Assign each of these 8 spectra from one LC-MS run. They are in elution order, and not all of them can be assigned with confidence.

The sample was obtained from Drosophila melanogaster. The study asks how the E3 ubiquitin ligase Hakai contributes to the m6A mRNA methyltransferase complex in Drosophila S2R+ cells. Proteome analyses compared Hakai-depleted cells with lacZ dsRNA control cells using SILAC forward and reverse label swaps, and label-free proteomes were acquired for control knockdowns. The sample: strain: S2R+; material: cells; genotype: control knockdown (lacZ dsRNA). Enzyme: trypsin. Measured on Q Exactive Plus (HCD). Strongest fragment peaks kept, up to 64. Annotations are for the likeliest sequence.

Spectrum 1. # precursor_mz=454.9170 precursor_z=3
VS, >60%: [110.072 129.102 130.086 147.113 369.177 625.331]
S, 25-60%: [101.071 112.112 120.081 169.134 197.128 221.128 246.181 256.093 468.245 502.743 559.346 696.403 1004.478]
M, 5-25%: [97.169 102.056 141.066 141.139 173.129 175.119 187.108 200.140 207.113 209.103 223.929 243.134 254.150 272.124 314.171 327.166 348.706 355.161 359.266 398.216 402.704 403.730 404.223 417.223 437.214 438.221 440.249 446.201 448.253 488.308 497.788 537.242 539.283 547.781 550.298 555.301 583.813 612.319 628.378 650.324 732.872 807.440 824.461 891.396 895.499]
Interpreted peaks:
y1: 147.11
y2: 246.18
y3: 359.27
y4: 488.31
y5: 559.35
y6: 696.40
y6(2+): 348.71
y7: 824.46
y8: 895.50
y8(2+): 448.25
y9(2+): 497.79
y10(2+): 555.30
y11(2+): 583.81
y12(2+): 612.32
b2: 197.13
b3: 254.15
b4: 369.18
b5: 468.25
b6: 539.28
b8(2+): 402.70
b9(2+): 438.22
b10: 1004.48
b10(2+): 502.74
y1-18: 129.10
y1-17: 130.09
y7-17: 807.44
y7-18(2+): 403.73
y7-17(2+): 404.22
a1: 112.11
a2: 169.13
a5: 440.25
internal-HA: 209.10
internal-EL: 243.13
internal-GDV: 272.12
internal-AEL: 314.17
imm. Q: 101.07
imm. E: 102.06
imm. H: 110.07
ID: (+26)-IGGDVAQHAELVK
Probability: 0.80
Other contenders: something else (0.20)

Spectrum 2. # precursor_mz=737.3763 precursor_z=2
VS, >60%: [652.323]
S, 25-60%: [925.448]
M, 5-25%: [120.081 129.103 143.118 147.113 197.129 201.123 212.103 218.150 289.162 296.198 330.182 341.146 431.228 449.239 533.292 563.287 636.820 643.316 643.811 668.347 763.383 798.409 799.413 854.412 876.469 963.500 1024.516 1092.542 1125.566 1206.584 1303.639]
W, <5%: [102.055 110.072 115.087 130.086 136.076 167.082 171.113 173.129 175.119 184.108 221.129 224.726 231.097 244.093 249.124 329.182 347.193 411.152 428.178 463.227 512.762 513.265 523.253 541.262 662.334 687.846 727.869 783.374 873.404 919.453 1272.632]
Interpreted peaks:
y1: 175.12
y2: 289.16
y5: 668.35
y6: 783.37
y7: 854.41
y8: 925.45
y8(2+): 463.23
y9: 1024.52
y9(2+): 512.76
y10: 1125.57
y10(2+): 563.29
y11: 1272.63
y11(2+): 636.82
b2: 201.12
b4: 449.24
b3-18: 330.18
b4-18: 431.23
a2: 173.13
precursor-18(2+): 727.87
imm. E: 102.06
imm. H: 110.07
imm. F: 120.08
y9(2+) M+1: 513.27
ID: VTFTVAADHLENR via the M+1 peak
Probability: 0.99
Bonds covered: 9 of 12

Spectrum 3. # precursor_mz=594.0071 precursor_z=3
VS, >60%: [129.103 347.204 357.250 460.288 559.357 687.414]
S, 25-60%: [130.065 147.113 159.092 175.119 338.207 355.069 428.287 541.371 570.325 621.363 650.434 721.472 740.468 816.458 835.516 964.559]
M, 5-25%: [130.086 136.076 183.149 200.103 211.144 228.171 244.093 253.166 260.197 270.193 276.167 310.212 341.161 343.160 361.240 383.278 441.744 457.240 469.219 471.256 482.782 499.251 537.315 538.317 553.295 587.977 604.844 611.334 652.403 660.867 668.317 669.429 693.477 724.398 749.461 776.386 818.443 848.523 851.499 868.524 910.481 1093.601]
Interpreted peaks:
y1: 147.11
y2: 260.20
y3: 357.25
y4: 428.29
y5: 541.37
y6: 669.43
y7: 740.47
y8: 868.52
y11(2+): 604.84
b2: 228.17
b4: 457.24
b5: 570.33
b7: 724.40
b8: 910.48
y1-18: 129.10
y1-17: 130.09
y6-17: 652.40
y8-17: 851.50
b2-17: 211.14
b5-17: 553.30
internal-PGW: 341.16
internal-NDI: 343.16
internal-PGWQ: 469.22
internal-KNDI: 471.26
internal-PGWQAQ: 668.32
imm. W: 159.09
ID: VKNDIPGWQAQLAPLK via the M+2 peak
Probability: 0.99
Bonds covered: 12 of 15

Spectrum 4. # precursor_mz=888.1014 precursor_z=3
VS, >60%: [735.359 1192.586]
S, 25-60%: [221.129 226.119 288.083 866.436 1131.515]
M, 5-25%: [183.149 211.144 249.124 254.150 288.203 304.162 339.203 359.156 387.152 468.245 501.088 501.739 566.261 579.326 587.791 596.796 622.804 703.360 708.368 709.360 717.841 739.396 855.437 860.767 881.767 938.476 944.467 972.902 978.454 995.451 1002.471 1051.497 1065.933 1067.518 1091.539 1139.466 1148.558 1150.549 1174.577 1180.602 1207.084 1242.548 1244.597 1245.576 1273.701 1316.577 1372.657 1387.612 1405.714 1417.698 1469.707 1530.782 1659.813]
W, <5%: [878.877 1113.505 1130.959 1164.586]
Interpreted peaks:
y2: 304.16
y4: 579.33
y5: 708.37
y6: 855.44
y7: 1002.47
y7(2+): 501.74
y8: 1131.52
y8(2+): 566.26
y9: 1244.60
y9(2+): 622.80
y10: 1372.66
y11: 1469.71
y11(2+): 735.36
y18(2+): 1150.55
y19(2+): 1207.08
b2: 249.12
b8: 978.45
b9: 1091.54
b10: 1192.59
b10(2+): 596.80
b12: 1417.70
b13: 1530.78
b14: 1659.81
y7-64: 938.48
y8-64: 1067.52
y8-18: 1113.51
y9-64: 1180.60
y11-64: 1405.71
y11-64(2+): 703.36
b10-18: 1174.58
b10-18(2+): 587.79
a2: 221.13
a10: 1164.59
precursor-64(3+): 866.44
precursor-18(3+): 881.77
internal-PQ: 226.12
internal-PQI: 339.20
internal-PQIE: 468.25
ID: TFLSEREDLTPQIEM(ox)FEFKER via the M+1 peak
Probability: 0.99
Bonds covered: 13 of 20

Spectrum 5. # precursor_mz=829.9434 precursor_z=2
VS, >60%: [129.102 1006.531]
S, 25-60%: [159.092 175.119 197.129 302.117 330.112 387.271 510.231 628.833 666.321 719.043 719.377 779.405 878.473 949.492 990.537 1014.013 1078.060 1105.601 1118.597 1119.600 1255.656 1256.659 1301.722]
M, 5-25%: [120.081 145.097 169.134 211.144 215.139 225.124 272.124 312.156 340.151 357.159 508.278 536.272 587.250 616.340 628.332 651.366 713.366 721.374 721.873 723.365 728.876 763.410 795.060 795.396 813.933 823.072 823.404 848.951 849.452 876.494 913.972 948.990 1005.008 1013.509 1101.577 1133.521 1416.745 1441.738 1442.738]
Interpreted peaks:
y1: 175.12
y4: 510.23
y6: 666.32
y7: 779.41
y8: 878.47
y9: 1006.53
y10: 1105.60
y12: 1301.72
y12(2+): 651.37
y13: 1416.75
b2-18: 225.12
b3-18: 340.15
b5-18: 536.27
a2: 215.14
internal-N(deam)PV: 312.16
ID: EIN(deam)PVVQVLGVGYDR
Probability: 0.99
Bonds covered: 9 of 14

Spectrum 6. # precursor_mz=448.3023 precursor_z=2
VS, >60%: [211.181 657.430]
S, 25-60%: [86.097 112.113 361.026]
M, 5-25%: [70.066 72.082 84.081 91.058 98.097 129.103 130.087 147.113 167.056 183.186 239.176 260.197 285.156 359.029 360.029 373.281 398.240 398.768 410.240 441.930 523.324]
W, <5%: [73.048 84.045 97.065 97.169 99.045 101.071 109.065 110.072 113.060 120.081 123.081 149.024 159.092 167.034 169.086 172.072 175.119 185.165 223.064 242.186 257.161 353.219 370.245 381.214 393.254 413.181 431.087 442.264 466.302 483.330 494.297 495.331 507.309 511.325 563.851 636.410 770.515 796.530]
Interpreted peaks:
y1: 147.11
y2: 260.20
y3: 373.28
y6: 657.43
y7: 770.52
b2: 239.18
b4: 410.24
b5: 523.32
b6: 636.41
y1-18: 129.10
y1-17: 130.09
y2-18: 242.19
a1: 98.10
a2: 211.18
a5: 495.33
internal-GN: 172.07
internal-IGN: 285.16
internal-IGNI: 398.24
imm. V: 72.08
imm. K-17: 84.08
imm. L/I: 86.10
ID: (+26)-VIGNILLK
Probability: 0.85
Other contenders: something else (0.15)
Bonds covered: 6 of 7

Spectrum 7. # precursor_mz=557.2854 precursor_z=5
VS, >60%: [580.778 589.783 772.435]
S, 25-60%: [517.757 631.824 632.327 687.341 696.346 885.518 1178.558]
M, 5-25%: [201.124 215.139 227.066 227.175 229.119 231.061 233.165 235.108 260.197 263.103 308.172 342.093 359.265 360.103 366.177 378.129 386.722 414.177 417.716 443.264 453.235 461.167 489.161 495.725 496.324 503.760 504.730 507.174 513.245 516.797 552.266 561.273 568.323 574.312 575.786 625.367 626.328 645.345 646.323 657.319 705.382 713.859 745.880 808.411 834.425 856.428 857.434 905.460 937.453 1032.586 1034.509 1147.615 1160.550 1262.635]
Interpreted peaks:
y2: 260.20
y3: 359.27
y4: 496.32
y5: 625.37
y6: 772.44
y6(2+): 386.72
y7: 885.52
y7(2+): 443.26
y8: 1032.59
y8(2+): 516.80
y9: 1147.62
y9(2+): 574.31
y10: 1262.64
y10(2+): 631.82
y11(2+): 696.35
y12(2+): 745.88
b3: 308.17
b5: 568.32
b6: 705.38
b7: 834.43
b7(2+): 417.72
b8: 905.46
b8(2+): 453.24
b9: 1034.51
b9(2+): 517.76
b10(2+): 561.27
b11: 1178.56
b11(2+): 589.78
b12(2+): 646.32
y11-18(2+): 687.34
b10-18(2+): 552.27
b11-18: 1160.55
b11-18(2+): 580.78
internal-VE-28: 201.12
internal-VE: 229.12
internal-DD: 231.06
internal-DF-28: 235.11
internal-DF: 263.10
internal-EDD-18: 342.09
internal-EDD: 360.10
internal-EHV: 366.18
internal-DDF: 378.13
internal-FHE: 414.18
internal-EDDF: 507.17
internal-FEHV: 513.25
y10(2+) M+1: 632.33
ID: AVHLFHEAESGIVEDDFLFEHVLK via the M+1 peak
Probability: 0.99
Bonds covered: 19 of 23

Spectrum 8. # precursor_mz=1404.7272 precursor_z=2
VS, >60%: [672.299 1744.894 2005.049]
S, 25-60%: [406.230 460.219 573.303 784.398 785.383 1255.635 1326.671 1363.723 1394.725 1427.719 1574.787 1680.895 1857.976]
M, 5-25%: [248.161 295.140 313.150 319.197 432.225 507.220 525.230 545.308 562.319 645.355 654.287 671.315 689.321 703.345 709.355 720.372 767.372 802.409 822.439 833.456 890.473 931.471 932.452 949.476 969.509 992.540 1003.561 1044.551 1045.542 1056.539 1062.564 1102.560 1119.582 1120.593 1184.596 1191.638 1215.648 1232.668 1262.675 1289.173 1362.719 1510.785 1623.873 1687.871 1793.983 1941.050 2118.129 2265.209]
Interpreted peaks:
y2: 248.16
y3: 319.20
y4: 406.23
y6: 562.32
y7: 709.36
y8: 822.44
y9: 969.51
y10: 1056.54
y11: 1184.60
y12: 1255.64
y13: 1326.67
y14: 1427.72
y15: 1574.79
y16: 1687.87
y17: 1744.89
y18: 1857.98
y19: 2005.05
y20: 2118.13
y21: 2265.21
y24(2+): 1289.17
b6: 689.32
b7: 802.41
b8: 949.48
b9: 1062.56
b10: 1119.58
b11: 1232.67
y7-64: 645.36
y10-64: 992.54
y11-64: 1120.59
y12-64: 1191.64
y13-64: 1262.68
y14-64: 1363.72
y15-64: 1510.79
y16-64: 1623.87
y17-64: 1680.90
y18-64: 1793.98
y19-64: 1941.05
b5-17: 525.23
b6-18: 671.32
b6-17: 672.30
b7-18: 784.40
b7-17: 785.38
b8-18: 931.47
b8-17: 932.45
b9-18: 1044.55
b9-17: 1045.54
b10-17: 1102.56
b11-17: 1215.65
b12-17: 1362.72
precursor-18(2+): 1394.73
internal-PTN-18: 295.14
internal-PTN: 313.15
internal-PTNF: 460.22
internal-PTNFI: 573.30
internal-PTNFIF: 720.37
ID: QTPTNFIFLGLFTAAQSFLM(ox)GVSATK via the M+2 peak
Probability: 0.99
Bonds covered: 20 of 25